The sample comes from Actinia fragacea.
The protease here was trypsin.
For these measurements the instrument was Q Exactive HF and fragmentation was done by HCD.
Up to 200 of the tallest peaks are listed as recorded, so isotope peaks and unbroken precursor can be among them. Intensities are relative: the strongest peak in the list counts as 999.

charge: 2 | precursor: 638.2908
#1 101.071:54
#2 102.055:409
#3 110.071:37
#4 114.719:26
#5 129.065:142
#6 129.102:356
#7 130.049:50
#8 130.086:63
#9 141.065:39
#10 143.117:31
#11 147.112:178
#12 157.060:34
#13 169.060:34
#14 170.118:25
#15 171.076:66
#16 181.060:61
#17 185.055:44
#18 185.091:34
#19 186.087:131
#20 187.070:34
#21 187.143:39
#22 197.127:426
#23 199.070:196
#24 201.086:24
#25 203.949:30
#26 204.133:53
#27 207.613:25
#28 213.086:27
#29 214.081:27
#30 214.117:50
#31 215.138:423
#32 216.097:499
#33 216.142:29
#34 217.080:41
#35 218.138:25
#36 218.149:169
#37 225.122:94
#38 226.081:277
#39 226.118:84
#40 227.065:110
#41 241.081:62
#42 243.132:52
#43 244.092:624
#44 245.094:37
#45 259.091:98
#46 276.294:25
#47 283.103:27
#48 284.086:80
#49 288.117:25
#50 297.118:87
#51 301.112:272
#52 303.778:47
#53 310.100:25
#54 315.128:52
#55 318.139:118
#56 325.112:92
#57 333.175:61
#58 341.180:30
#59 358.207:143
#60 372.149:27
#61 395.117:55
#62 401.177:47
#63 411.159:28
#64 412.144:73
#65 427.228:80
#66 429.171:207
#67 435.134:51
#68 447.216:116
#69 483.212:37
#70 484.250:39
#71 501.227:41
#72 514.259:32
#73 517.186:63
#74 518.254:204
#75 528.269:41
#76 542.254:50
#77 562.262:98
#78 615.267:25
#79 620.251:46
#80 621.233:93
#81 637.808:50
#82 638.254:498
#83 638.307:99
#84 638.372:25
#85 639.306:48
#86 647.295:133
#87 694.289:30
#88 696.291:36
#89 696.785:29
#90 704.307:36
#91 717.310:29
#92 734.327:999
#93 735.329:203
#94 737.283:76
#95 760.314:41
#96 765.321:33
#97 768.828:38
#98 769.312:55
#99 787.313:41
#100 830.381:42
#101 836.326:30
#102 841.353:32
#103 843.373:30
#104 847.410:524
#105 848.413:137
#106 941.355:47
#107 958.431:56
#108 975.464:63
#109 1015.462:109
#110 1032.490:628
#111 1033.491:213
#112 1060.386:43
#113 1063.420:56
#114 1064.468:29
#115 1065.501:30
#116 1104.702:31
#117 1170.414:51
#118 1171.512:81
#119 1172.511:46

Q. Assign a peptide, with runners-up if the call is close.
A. NEGQISEANDAK
P(correct): 0.99
Next best: none in contention

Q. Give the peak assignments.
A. 147.112 y1 | 218.149 y2 | 333.175 y3 | 447.216 y4 | 518.254 y5 | 647.295 y6 | 734.327 y7 | 847.410 y8 | 975.464 y9 | 1032.490 y10 | 244.092 b2 | 301.112 b3 | 429.171 b4 | 542.254 b5 | 129.102 y1-18 | 130.086 y1-17 | 501.227 y5-17 | 830.381 y8-17 | 1015.462 y10-17 | 226.081 b2-18 | 227.065 b2-17 | 283.103 b3-18 | 284.086 b3-17 | 411.159 b4-18 | 412.144 b4-17 | 216.097 a2 | 401.177 a4 | 514.259 a5 | 169.060 int EG-18 | 186.087 int GQ | 187.070 int EG | 199.070 int SE-18 | 201.086 int EA | 217.080 int SE | 288.117 int SEA | 297.118 int EGQ-18 | 315.128 int EGQ | 372.149 int ANDA | 101.071 imm. Q | 102.055 imm. E | 245.094 b2 M+1 | 735.329 y7 M+1 | 848.413 y8 M+1 | 1033.491 y10 M+1

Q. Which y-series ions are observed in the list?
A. y1, y2, y3, y4, y5, y6, y7, y8, y9 and y10.

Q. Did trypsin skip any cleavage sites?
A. It has none.

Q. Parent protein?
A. ATP synthase subunit alpha (LOC116299282, A0A6P8ICY6, Actinia tenebrosa), residues 530 to 541.

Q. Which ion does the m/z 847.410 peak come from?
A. It is y8 at m/z 847.410: the last 8 residues (ISEANDAK), charge 1+.